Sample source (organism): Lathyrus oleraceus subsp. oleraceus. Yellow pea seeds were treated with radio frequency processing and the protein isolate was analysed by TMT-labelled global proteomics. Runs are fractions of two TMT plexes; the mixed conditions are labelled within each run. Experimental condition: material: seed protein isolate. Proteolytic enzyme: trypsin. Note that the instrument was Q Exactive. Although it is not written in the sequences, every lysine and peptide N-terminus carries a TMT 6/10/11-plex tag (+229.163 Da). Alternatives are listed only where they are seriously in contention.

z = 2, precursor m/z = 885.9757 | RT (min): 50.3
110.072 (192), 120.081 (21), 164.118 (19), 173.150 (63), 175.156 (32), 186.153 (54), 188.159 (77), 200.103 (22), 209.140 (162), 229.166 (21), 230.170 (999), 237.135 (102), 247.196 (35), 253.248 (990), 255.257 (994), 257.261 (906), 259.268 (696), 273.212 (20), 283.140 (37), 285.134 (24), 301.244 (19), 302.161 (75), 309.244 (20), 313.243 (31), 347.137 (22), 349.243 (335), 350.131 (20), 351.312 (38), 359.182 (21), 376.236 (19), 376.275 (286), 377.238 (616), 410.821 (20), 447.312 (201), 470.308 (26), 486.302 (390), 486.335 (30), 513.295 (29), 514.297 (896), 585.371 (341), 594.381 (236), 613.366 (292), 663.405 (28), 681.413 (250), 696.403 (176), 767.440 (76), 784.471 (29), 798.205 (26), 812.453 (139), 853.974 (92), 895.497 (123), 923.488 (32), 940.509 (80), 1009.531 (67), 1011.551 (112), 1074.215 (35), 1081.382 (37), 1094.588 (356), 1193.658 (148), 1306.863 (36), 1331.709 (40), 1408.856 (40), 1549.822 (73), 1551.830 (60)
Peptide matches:
  FHVM(ox)AQMSFAK (confidence 0.99)
Modifications: oxidation on M4
Formula: C75[13C]8H129N17[15N]2O19S2
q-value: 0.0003
Order taken from the database: none
What each peak is: 110.072 [imm(H)]; 120.081 [imm(F)]; 230.170 [intact tag]; 347.137 [int M(ox)AQ]; 349.243 [a1]; 376.275 [y1]; 377.238 [b1]; 447.312 [y2]; 486.302 [a2]; 514.297 [b2]; 585.371 [a3]; 594.381 [y3]; 613.366 [b3]; 663.405 [y4-H2O]; 681.413 [y4]; 696.403 [b4-CH4SO]; 767.440 [b5-CH4SO]; 812.453 [y5]; 853.974 [precursor-CH4SO++]; 895.497 [b6-CH4SO]; 923.488 [y6-NH3]; 940.509 [y6]; 1011.551 [y7]; 1094.588 [y8-CH4SO]; 1193.658 [y9-CH4SO]